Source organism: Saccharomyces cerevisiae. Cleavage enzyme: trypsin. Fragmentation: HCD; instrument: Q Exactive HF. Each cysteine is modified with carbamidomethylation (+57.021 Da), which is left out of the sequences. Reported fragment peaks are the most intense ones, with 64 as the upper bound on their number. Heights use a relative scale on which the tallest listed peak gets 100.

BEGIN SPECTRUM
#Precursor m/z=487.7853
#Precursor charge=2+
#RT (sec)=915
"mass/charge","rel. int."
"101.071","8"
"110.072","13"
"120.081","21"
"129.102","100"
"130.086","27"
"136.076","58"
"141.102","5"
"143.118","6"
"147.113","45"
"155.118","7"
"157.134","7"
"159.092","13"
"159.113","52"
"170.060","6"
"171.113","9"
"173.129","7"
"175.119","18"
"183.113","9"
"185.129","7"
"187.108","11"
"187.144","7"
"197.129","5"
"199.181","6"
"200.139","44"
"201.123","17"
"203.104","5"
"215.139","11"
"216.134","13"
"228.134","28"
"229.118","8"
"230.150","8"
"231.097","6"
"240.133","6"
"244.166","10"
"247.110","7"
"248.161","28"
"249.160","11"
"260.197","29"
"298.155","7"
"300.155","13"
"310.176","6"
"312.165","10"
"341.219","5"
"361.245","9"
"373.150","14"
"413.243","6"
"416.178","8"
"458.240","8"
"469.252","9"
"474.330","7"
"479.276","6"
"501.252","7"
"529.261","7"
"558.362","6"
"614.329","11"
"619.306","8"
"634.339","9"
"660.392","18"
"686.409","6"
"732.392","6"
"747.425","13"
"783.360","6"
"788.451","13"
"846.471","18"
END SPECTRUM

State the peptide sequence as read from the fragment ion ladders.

Neutral precursor mass: 973.556 Da, from m/z 487.7853 at charge 2+.

The y ladder begins at 19.018 (water plus a proton) and is read from the C-terminus:
y1 147.113: +128.095 = K
y2 248.161: +101.048 = T
y3 361.245: +113.084 = L/I
y4 474.330: +113.085 = L/I
y(n) 660.392: +186.062 = a gap that may be W, or A + D, or E + G (this step gives no order)
y(n) 846.471: +186.079 = W
Subtract the last y ion from the whole peptide (MH+): 128.09 = K

Partial sequence: KW[186.062]LLTK. L = Leu or Ile.

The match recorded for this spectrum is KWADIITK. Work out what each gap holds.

186.062 Da is AD, whose residues add up to 186.064.
The whole peptide comes to 973.560 Da, against 973.556 measured.

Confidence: 99%
Peak annotations:
- 129.102: y1-H2O
- 130.086: y1-NH3
- 147.113: y1
- 159.092: immonium W
- 230.150: y2-H2O
- 248.161: y2
- 298.155: b2-NH3
- 300.155: int(ADI)
- 361.245: y3
- 373.150: int(WAD)
- 413.243: int(ADII)
- 474.330: y4
- 479.276: parent-NH3 2+
- 614.329: b5
- 660.392: y6
- 846.471: y7